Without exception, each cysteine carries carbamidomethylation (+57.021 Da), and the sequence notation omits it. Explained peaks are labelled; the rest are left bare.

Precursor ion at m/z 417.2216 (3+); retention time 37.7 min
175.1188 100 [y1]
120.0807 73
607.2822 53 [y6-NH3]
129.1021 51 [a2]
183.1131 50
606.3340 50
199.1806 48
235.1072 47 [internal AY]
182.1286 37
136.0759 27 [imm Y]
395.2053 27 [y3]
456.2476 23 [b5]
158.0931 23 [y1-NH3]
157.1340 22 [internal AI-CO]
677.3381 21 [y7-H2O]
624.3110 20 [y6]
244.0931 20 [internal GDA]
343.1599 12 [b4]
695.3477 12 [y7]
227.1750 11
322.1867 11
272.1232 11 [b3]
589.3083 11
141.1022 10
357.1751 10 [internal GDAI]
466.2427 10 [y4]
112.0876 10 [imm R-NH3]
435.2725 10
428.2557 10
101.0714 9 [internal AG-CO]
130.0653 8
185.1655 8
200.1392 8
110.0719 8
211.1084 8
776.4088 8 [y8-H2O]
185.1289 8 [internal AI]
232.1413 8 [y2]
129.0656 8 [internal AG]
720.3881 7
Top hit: VGDAIVAGTAYGR
Confidence in the match: firm, 99%
Other candidates: none in contention
Modifications: none
Molecular formula: C54H88N16O18
Theoretical neutral mass: 1248.6463 Da
Precursor mass error: -2.6 ppm
Matched intensity: 59%
Bonds covered: 9 of 12
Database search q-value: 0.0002
Measured neutral mass: 1248.643 Da
Stretches of unproven order: V1-D3, G8-T9

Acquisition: The sample comes from Microbacterium sp. Sample conditions: strain: HG3. The peptides come from proteins digested with trypsin. Spectra were acquired on Q Exactive HF.